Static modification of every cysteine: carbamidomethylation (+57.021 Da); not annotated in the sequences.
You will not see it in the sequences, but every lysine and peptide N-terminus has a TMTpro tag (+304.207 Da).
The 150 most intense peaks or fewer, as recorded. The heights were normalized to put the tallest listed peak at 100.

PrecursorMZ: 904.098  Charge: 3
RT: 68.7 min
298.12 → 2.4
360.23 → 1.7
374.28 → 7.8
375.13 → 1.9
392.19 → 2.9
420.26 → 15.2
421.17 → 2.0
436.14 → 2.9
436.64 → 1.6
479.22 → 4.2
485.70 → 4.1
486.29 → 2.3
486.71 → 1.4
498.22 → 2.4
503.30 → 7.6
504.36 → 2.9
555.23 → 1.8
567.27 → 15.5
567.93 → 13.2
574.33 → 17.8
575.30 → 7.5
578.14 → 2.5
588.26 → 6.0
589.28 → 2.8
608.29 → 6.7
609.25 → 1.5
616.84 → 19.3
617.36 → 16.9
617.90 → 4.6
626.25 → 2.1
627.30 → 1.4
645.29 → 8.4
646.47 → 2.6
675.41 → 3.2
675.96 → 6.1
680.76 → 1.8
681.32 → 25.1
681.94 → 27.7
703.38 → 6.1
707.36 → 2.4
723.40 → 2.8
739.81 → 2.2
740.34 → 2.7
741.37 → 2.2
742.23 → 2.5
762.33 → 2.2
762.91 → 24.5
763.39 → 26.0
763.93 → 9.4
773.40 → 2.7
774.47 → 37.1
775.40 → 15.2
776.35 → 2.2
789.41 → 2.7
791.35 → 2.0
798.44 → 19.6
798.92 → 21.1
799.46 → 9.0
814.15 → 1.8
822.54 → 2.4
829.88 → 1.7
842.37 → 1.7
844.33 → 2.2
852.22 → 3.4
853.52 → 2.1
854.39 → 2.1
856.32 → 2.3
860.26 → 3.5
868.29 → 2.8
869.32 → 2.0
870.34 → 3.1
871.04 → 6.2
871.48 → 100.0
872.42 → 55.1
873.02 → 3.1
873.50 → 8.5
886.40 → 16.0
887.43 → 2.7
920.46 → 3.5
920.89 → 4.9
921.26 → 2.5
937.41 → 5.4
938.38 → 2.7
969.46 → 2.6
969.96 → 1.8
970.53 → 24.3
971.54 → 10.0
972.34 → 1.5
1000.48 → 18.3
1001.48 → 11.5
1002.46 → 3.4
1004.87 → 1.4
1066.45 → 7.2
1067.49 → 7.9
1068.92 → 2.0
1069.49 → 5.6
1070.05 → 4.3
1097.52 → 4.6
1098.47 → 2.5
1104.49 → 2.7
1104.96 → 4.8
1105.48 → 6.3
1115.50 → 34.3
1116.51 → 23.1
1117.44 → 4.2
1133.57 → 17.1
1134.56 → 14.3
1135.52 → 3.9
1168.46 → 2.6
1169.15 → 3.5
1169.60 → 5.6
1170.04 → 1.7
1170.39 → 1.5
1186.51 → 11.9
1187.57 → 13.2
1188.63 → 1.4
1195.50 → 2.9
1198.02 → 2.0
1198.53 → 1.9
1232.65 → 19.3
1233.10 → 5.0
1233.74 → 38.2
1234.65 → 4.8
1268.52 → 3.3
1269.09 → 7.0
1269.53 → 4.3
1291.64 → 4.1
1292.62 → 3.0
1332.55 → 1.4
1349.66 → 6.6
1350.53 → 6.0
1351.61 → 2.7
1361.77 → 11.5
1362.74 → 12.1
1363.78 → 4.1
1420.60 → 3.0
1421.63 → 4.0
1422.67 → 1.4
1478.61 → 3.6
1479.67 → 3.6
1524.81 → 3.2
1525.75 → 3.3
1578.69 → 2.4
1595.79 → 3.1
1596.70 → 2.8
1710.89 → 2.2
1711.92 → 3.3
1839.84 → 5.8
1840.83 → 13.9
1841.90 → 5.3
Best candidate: DPGAEPVYVEYADEPAEAEGAAR [0.99]
Modified residues: only the fixed ones; Calculated mass: 2709.2731 Da; Species: Streptomyces formicae
Ion assignments: y4 (374.28), y4 M+1 (375.13), b1 (420.26), b1 M+1 (421.17), y5 (503.30), y5 M+1 (504.36), b8++ (567.27), y6 or b3 (574.33), b9++ (616.84), a4 (617.36), b4 (645.29), b4 M+1 (646.47), y13++ (675.41), b10++ (681.32), y7 (703.38), y14++ (739.81), b11++ (762.91), y8 or b5 (774.47), b12++ (798.44), y16++ (871.04), y9 or b6 (871.48), b7 (970.53), b7 M+1 (971.54), y10 (1000.48), y10 M+1 (1001.48), b18++ (1104.49), y11 (1115.50), y11 M+1 (1116.51), b8 (1133.57), b8 M+1 (1134.56), b19++ (1169.15), y12 (1186.51), b9 (1232.65), b21++ (1233.10), y13 (1349.66), y13 M+1 (1350.53), b10 (1361.77), b10 M+1 (1362.74), y14 (1478.61), y14 M+1 (1479.67), b11 (1524.81), b11 M+1 (1525.75), b12 (1595.79), b12 M+1 (1596.70), b13 (1710.89)

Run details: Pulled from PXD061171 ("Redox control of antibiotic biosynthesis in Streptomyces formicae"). The sample is from Streptomyces formicae. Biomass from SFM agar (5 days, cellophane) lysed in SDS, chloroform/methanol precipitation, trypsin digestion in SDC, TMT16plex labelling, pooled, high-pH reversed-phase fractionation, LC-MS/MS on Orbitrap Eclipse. Experimental condition: material: whole-cell biomass; medium: SFM agar; time: 5 days growth. Enzymatic digestion was performed using trypsin. The instrument in this experiment was Orbitrap Eclipse; ions were fragmented by CID. Low-resolution MS/MS; allow 0.5 m/z on fragment masses.